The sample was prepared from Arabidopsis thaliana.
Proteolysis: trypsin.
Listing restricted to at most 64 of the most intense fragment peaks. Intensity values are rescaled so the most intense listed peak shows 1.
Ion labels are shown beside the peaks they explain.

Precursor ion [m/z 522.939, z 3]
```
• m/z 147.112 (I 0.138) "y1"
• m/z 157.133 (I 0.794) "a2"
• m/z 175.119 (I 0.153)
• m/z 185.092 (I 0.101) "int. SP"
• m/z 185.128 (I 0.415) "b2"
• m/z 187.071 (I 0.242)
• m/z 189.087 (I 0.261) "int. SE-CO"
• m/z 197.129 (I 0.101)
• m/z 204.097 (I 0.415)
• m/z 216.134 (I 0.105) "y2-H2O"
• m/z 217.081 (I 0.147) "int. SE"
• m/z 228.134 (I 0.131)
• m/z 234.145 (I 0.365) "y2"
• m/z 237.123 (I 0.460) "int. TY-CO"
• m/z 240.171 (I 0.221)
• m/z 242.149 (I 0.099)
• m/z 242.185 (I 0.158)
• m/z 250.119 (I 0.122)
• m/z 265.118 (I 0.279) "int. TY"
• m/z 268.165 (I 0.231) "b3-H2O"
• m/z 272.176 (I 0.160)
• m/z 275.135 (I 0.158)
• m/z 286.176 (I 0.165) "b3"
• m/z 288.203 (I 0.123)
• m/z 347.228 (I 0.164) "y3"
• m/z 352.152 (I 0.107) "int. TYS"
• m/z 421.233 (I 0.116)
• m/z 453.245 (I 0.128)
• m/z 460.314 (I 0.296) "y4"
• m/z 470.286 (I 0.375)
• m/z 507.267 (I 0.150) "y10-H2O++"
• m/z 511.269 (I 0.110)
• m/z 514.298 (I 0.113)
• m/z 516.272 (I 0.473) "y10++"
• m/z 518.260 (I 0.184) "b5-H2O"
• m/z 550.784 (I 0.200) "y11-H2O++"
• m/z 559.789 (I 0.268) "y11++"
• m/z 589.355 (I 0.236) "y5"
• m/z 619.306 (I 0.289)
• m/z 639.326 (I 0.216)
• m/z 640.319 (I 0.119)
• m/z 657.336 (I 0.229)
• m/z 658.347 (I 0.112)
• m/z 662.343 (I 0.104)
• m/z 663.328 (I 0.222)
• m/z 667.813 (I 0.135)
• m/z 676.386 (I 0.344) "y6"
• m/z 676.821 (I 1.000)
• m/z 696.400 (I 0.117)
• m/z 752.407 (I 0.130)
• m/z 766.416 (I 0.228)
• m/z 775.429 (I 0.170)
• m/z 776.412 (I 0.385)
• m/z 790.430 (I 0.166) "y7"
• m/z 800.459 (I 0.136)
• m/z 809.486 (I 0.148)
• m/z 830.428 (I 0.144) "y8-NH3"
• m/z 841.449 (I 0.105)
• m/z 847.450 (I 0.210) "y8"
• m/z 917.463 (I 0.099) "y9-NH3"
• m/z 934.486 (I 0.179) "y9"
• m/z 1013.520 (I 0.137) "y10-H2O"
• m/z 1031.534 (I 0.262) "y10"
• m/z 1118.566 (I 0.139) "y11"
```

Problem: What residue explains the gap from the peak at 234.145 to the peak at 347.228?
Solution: A difference of 113.083 is observed; it matches leucine or isoleucine (L/I), residue mass 113.084.

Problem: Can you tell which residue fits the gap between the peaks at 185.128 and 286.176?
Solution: The peaks are 101.048 apart, matching threonine (T) with residue mass 101.048.

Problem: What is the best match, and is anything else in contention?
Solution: ALTYSPSGNSELLSK
ID confidence: confident